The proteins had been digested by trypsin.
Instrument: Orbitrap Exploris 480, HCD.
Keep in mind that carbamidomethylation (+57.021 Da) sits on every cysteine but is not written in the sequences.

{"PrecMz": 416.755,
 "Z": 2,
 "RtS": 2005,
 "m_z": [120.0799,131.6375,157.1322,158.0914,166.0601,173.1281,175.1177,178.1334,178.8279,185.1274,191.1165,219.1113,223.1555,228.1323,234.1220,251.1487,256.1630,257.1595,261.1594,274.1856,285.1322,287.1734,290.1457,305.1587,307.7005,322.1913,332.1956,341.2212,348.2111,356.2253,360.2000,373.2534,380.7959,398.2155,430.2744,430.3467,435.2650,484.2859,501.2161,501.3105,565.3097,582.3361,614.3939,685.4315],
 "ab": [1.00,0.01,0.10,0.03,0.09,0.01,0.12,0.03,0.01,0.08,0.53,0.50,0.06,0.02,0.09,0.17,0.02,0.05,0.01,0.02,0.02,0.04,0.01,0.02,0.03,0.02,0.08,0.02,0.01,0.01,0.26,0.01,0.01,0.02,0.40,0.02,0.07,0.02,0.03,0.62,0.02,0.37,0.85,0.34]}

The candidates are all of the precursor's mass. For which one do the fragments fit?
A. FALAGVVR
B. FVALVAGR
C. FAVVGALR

Candidate A.

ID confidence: 99%
Peak annotations:
| m/z | ion |
|---|---|
| 120.0799 | F immonium |
| 157.1322 | internal-AL-CO |
| 158.0914 | y1-NH3 |
| 175.1177 | y1 |
| 185.1274 | internal-AL |
| 191.1165 | a2 |
| 219.1113 | b2 |
| 228.1323 | internal-AGV |
| 256.1630 | internal-ALA |
| 257.1595 | y2-NH3 |
| 274.1856 | y2 |
| 307.7005 | y6^2+ |
| 332.1956 | b3 |
| 356.2253 | y3-NH3 |
| 373.2534 | y3 |
| 430.2744 | y4 |
| 484.2859 | y5-NH3 |
| 501.3105 | y5 |
| 614.3939 | y6 |
| 685.4315 | y7 |